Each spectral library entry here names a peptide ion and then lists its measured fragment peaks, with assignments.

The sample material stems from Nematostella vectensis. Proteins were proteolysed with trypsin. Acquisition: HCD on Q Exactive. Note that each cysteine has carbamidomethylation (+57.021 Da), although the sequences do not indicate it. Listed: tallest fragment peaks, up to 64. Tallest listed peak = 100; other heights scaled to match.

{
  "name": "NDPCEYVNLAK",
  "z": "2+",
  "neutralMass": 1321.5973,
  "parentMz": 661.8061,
  "peakList": [[97.933, 4], [101.071, 28], [102.055, 9, "E immonium"], [104.053, 17], [110.071, 7], [115.087, 4], [120.081, 27], [129.066, 9], [129.102, 48, "y1-H2O+"], [130.086, 11, "y1-NH3+"], [133.043, 9, "C(cam) immonium"], [136.075, 20, "Y immonium"], [147.113, 27, "y1+"], [175.119, 24], [183.113, 13], [184.072, 20], [185.056, 9], [197.128, 10], [200.139, 60, "y2-H2O+"], [202.082, 24, "a2+"], [211.108, 7], [213.087, 9], [215.139, 13], [218.150, 11, "y2+"], [228.134, 89], [230.077, 18, "b2+"], [230.096, 9], [240.098, 8], [258.090, 13], [260.106, 7], [260.196, 9], [341.218, 23], [356.191, 4], [387.133, 10, "internal-PCE"], [445.278, 10, "y4+"], [459.260, 8], [539.282, 10], [547.271, 100, "y9++"], [549.287, 6], [550.196, 7, "internal-PCEY"], [628.330, 9], [659.347, 59], [683.840, 4], [688.413, 7], [692.847, 8], [707.409, 11, "y6+"], [748.888, 4], [749.384, 12], [757.375, 4], [775.441, 9], [804.403, 6], [805.411, 9], [819.374, 33], [836.451, 18, "y7+"], [839.446, 9], [862.473, 9], [863.476, 9], [949.505, 18], [967.504, 4], [982.438, 32], [996.477, 18, "y8+"], [1078.538, 9], [1093.533, 27, "y9+"], [1095.554, 21]]
}
How sure: 99%

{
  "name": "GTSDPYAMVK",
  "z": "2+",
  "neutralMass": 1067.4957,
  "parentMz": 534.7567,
  "peakList": [[74.061, 24, "T immonium"], [84.045, 25], [84.081, 50, "K-NH3 immonium"], [86.061, 9], [86.097, 91], [87.056, 12], [101.071, 20], [102.055, 21], [104.053, 54, "M immonium"], [106.049, 6], [110.072, 21], [113.071, 17], [120.081, 100], [129.102, 69, "y1-H2O+"], [130.065, 12], [130.086, 34, "y1-NH3+"], [131.082, 27, "a2+"], [133.043, 14], [136.076, 24, "Y immonium"], [141.066, 11, "b2-H2O+"], [141.102, 10], [147.113, 54, "y1+"], [157.133, 6], [159.076, 29, "b2+"], [159.091, 27], [175.119, 12], [176.107, 15], [186.088, 5], [187.144, 52], [201.070, 8], [203.066, 8], [204.080, 9], [213.087, 9], [215.139, 19], [221.128, 15], [225.100, 8], [228.098, 9, "b3-H2O+"], [244.166, 28], [246.090, 15], [246.181, 14, "y2+"], [249.121, 7], [257.161, 7], [258.143, 12], [275.171, 8], [317.127, 6], [332.158, 6, "internal-PYA"], [354.691, 24, "y6++"], [377.221, 6, "y3+"], [385.190, 8], [422.242, 10], [573.300, 12], [611.324, 6, "y5+"], [627.336, 8], [637.320, 6], [708.374, 29, "y6+"], [709.368, 8], [720.350, 7], [725.369, 8], [741.385, 6], [824.427, 17], [852.365, 7], [853.367, 10], [910.433, 7, "y8+"], [923.507, 8]]
}
How sure: 99%

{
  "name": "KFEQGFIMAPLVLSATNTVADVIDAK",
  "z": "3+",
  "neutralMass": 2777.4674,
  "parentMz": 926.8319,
  "peakList": [[194.478, 8], [211.144, 16, "internal-PL"], [218.150, 17, "y2+"], [253.569, 12], [283.144, 14], [310.211, 13, "internal-PLV"], [311.140, 12], [333.175, 19, "y3+"], [391.233, 44], [423.290, 9], [446.257, 14, "y4+"], [545.333, 17, "y5+"], [575.294, 31, "b10++"], [613.332, 11], [632.337, 12], [660.357, 12, "y6+"], [681.355, 13, "b12++"], [731.392, 45, "y7+"], [737.377, 9], [830.458, 32, "y8+"], [850.446, 17, "b7+"], [894.793, 10], [907.573, 13], [931.517, 17, "y9+"], [981.485, 14, "b8+"], [1008.489, 11], [1045.548, 33, "y10+"], [1046.539, 14], [1052.519, 100, "b9+"], [1146.610, 56, "y11+"], [1199.635, 10, "y12-H2O+"], [1217.640, 19, "y12+"], [1262.656, 54, "b11+"], [1269.624, 11], [1286.650, 10, "y13-H2O+"], [1304.665, 45, "y13+"], [1336.656, 11], [1361.734, 19, "b12+"], [1362.722, 31], [1400.727, 11, "y14-NH3+"], [1417.768, 12, "y14+"], [1642.415, 10], [1866.429, 10], [2085.198, 9], [2124.454, 11]]
}
How sure: 99%